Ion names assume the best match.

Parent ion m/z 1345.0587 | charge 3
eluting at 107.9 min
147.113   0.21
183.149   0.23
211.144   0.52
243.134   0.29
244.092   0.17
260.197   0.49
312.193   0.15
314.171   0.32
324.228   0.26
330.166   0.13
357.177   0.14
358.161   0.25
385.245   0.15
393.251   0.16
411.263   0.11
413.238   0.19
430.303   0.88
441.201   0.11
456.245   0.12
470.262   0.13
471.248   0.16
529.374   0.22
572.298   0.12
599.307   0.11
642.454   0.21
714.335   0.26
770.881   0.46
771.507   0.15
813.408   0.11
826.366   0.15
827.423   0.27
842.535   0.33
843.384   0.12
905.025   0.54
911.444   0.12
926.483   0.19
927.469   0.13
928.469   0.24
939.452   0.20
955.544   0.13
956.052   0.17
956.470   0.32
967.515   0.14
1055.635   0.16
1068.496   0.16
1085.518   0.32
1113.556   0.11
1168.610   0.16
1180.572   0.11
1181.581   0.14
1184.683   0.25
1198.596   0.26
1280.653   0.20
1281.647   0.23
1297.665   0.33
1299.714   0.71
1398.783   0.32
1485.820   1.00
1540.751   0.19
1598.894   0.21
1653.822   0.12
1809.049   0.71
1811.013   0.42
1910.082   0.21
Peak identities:
ion	m/z
y1+ +K	147.11
y2+ +L	260.20
y4+ +GI	430.30
y5+ +V	529.37
y6+ +L	642.45
y7+ +E	771.51
y8+ +A	842.54
y10+ +NV	1055.64
y11+ +E	1184.68
y12+ +D	1299.71
y13+ +V	1398.78
y14+ +S	1485.82
y15+ +I	1598.89
y17+ +PL	1809.05
y17++	905.03
y18+ +T	1910.08
y18++	955.54
b2+ +LE	243.13
b3+ +A	314.17
b4+ +V	413.24
b8+	843.38
b9+ +L	956.47
b10+ +E	1085.52
b11+ +L	1198.60
b12+ +V	1297.67
b14+ +NE	1540.75
b15+ +I	1653.82
b8-NH3+	826.37
b9-NH3+	939.45
b10-NH3+	1068.50
b11-H2O+	1180.57
b11-NH3+	1181.58
b12-NH3+	1280.65
a4+	385.25
a9+	928.47
PL-CO internal	183.15
PL internal	211.14
NE internal	244.09
ITP internal	312.19
PLI internal	324.23
DIT internal	330.17
NLE internal	357.18
LED internal	358.16
PLIS internal	411.26
ELVN internal	456.25
NLEL internal	470.26
ILED internal	471.25
y18++ M+1	956.05
b12-NH3+ M+1	1281.65
Match: LEAVSDNNLELVNEILEDITPLISVDENVAELVGILK (99%)
Modified residues: none; Formula: C178H298N42O63; Intensity explained: 82%; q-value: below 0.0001; Protein match: Protein PALS2 (Pals2, Q9JLB0); Location: 49-85; Taxon: Mus musculus; Precursor neutral mass: 4032.154 Da; Order not shown by the fragments: L1-E2, S5-N8, N13-E14, L16-I19, P21-L22, N28-V29, G34-I35

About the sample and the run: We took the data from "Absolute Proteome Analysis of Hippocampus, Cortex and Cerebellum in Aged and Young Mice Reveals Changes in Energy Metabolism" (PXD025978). The biological source of the sample is Mus musculus. Recorded for this sample: strain: C57BL/10J; extract: SDS lysate, MED FASP LysC and trypsin digest. The digesting enzyme was trypsin. Acquired on Q Exactive HF with HCD.